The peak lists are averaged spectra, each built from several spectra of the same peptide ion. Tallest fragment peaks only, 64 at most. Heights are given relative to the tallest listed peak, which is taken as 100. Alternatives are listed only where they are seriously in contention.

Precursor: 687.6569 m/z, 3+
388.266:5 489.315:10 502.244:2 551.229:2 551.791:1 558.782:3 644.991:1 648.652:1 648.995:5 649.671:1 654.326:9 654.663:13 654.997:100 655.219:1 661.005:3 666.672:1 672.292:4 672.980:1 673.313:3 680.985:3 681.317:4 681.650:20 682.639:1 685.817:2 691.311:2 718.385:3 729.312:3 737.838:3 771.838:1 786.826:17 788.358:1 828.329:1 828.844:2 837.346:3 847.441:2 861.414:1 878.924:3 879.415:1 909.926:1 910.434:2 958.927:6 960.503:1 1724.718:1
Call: [+144.1021]-C[+57.0215]TLGDRSS[+79.9663]LENDTPK[+144.1021]
Reliability: 60%
Close rivals: [+144.1021]-C[+57.0215]TLGDRS[+79.9663]SLENDTPK[+144.1021] (35%)
Source protein: Raftlin (Rftn1, Q6A0D4)
Residues: 192-206
Annotated peaks for the leading candidate:
388.266 5 y2
489.315 10 y3
502.244 2 b8-H3PO4^2+
551.229 2 b8^2+
551.791 1 unassigned
558.782 3 b9-H3PO4^2+
644.991 1 unassigned
648.652 1 unassigned
648.995 5 unassigned
649.671 1 unassigned
654.326 9 unassigned
654.663 13 unassigned
654.997 100 p-H3PO4^3+
655.219 1 unassigned
661.005 3 unassigned
666.672 1 unassigned
672.292 4 b10^2+
672.980 1 unassigned
673.313 3 b5-H2O
680.985 3 unassigned
681.317 4 unassigned
681.650 20 p-H2O^3+
682.639 1 unassigned
685.817 2 y10^2+
691.311 2 b5
718.385 3 y5
729.312 3 b11^2+
737.838 3 b12-H3PO4^2+
771.838 1 y12^2+
786.826 17 b12^2+
788.358 1 b13-H3PO4^2+
828.329 1 b13-H2O^2+
828.844 2 b13-NH3^2+
837.346 3 b13^2+
847.441 2 unassigned
861.414 1 unassigned
878.924 3 y14^2+
879.415 1 y14^2+ isotope
909.926 1 unassigned
910.434 2 unassigned
958.927 6 unassigned
960.503 1 y7
1724.718 1 unassigned

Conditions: The biological material was derived from Mus musculus. Fragmentation technique: HCD.